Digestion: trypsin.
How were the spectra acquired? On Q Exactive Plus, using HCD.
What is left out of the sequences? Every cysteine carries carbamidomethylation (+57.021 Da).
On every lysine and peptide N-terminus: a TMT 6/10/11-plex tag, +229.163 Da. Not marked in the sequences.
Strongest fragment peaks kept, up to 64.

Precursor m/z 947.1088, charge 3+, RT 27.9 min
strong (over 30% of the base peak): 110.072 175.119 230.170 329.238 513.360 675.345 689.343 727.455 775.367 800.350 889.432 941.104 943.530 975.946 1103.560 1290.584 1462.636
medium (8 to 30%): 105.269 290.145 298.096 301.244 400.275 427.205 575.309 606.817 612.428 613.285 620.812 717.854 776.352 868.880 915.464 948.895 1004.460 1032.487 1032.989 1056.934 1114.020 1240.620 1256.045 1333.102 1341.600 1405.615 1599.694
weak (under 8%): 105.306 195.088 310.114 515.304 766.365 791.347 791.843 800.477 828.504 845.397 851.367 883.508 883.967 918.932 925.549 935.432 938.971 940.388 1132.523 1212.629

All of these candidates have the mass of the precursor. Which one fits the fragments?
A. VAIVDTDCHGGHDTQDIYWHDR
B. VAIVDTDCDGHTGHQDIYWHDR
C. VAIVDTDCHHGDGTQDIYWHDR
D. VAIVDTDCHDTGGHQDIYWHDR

C

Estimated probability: 0.99
Annotation: 175.119 y1; 290.145 y2; 427.205 y3; 613.285 y4; 776.352 y5; 889.432 y6; 1004.460 y7; 1132.523 y8; 1290.584 y10; 1405.615 y11; 1462.636 y12; 1599.694 y13; 800.350 y13++; 868.880 y14++; 948.895 y15++; 1056.934 y17++; 1256.045 y21++; 329.238 b1; 400.275 b2; 513.360 b3; 612.428 b4; 727.455 b5; 828.504 b6; 943.530 b7; 1103.560 b8; 1240.620 b9; 620.812 b9++; 689.343 b10++; 717.854 b11++; 775.367 b12++; 975.946 b16++; 1032.487 b17++; 1114.020 b18++; 1333.102 b21++; 791.347 y13-H2O++; 791.843 y13-NH3++; 940.388 y15-NH3++; 766.365 b12-H2O++; 845.397 b14-H2O++; 301.244 a1; 1212.629 a9; 941.104 p-H2O+++; 195.088 int. HG; 298.096 int. CH; 310.114 int. HGD; 110.072 immonium H; 230.170 intact tag; 1032.989 b17++ isotope